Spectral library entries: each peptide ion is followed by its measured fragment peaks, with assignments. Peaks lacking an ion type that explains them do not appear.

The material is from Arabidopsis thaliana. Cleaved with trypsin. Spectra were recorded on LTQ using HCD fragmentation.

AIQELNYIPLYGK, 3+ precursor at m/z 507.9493
```
129.102 -> I=385 (y1-H2O),
130.086 -> I=151 (y1-NH3),
136.076 -> I=999 (imm(Y)),
147.113 -> I=270 (y1),
157.133 -> I=421 (a2),
183.149 -> I=333 (internal IP-CO),
185.128 -> I=247 (b2),
204.134 -> I=224 (y2),
211.144 -> I=397 (internal IP),
242.150 -> I=115 (internal IQ),
258.107 -> I=126 (internal QE),
289.170 -> I=180 (y5++),
313.187 -> I=137 (b3),
367.197 -> I=593 (y3),
374.207 -> I=126 (internal YIP),
442.231 -> I=204 (b4),
577.334 -> I=964 (y5),
832.414 -> I=139 (b7)
```
Estimated confidence: 99%

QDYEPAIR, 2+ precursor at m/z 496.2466
```
102.055 -> I=32 (imm(E)),
136.076 -> I=999 (imm(Y)),
158.092 -> I=12 (y1-NH3),
175.119 -> I=124 (y1),
216.097 -> I=19 (a2),
226.082 -> I=33 (b2-H2O),
244.092 -> I=66 (b2),
271.176 -> I=20 (y2-NH3),
288.202 -> I=50 (y2),
342.214 -> I=25 (y3-NH3),
359.239 -> I=199 (y3),
407.155 -> I=36 (b3),
536.198 -> I=17 (b4)
```
Estimated confidence: 99%